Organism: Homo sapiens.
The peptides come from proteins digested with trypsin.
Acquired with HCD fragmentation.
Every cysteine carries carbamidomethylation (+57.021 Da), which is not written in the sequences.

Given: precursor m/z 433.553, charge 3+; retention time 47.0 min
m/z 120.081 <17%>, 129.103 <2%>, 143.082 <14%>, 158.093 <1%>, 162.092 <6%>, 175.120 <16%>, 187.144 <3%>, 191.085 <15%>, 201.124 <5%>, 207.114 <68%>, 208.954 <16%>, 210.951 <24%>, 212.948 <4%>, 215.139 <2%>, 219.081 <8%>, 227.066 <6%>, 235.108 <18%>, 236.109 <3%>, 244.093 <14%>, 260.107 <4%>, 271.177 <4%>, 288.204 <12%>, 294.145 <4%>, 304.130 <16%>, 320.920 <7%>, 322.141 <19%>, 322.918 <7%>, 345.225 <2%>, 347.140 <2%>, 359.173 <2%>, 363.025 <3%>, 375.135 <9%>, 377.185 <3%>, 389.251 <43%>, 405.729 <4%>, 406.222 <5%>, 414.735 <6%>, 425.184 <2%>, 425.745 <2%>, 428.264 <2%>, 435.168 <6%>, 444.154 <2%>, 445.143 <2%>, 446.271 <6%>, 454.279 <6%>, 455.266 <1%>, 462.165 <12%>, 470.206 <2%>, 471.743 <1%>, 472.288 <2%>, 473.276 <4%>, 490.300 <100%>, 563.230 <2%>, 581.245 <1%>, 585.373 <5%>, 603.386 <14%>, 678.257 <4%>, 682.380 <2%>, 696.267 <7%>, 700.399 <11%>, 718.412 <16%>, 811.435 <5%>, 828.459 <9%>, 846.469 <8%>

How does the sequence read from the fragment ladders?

The precursor ion at m/z 433.553 carries charge 3+, so its neutral mass is 1297.637 Da.

y series | from C-terminus | start H2O + H+ (19.018):
y1 175.120: +156.102 = R
y2 288.204: +113.084 = L/I
y3 389.251: +101.047 = T
y4 490.300: +101.049 = T
y5 603.386: +113.086 = L/I
y6 718.412: +115.026 = D
y7 846.469: +128.057 = Q
Step from the final y ion to the whole peptide (MH+): 452.18 = an open gap

Reading from the N-terminal end, the b series starts at a proton (1.007):
b2 235.108: +234.101 = a gap (could be A + Y, or F + S, or H + P, in either order)
b3 322.141: +87.033 = S
b5 581.245: +259.104 = a gap (could be C(+57.02) + V, or M + Q, in either order)
b6 696.267: +115.022 = D

The complement of y 846.469 lies 131.04 from b 322.141: M

Sequence with mass gaps: [gap 234.101]SMQDLTTLR. Mass does not tell L from I, so L stands for either.

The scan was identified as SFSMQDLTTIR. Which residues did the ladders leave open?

234.101 Da is SF, whose residues add up to 234.100.
Peptide mass: 1297.634 Da (calculated).

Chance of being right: 0.99
Annotation: y1 (175.120); y2 (288.204); y3 (389.251); y4 (490.300); y5 (603.386); y6 (718.412); y7 (846.469); b2 (235.108); b3 (322.141); b5 (581.245); b6 (696.267); y1-NH3 (158.093); y2-NH3 (271.177); y4-H2O (472.288); y4-NH3 (473.276); y5-H2O (585.373); y6-H2O (700.399); y7-H2O (828.459); y7-H2O²⁺ (414.735); b3-H2O (304.130); b4-H2O (435.168); b5-H2O (563.230); b6-H2O (678.257); a2 (207.114); a3 (294.145); int(LT-CO) (187.144); int(SM-CO) (191.085); int(LT) (215.139); int(SM) (219.081); int(QD) (244.093); int(MQ) (260.107); int(SMQ) (347.140); int(MQD) (375.135); int(SMQD) (462.165); imm(F) (120.081)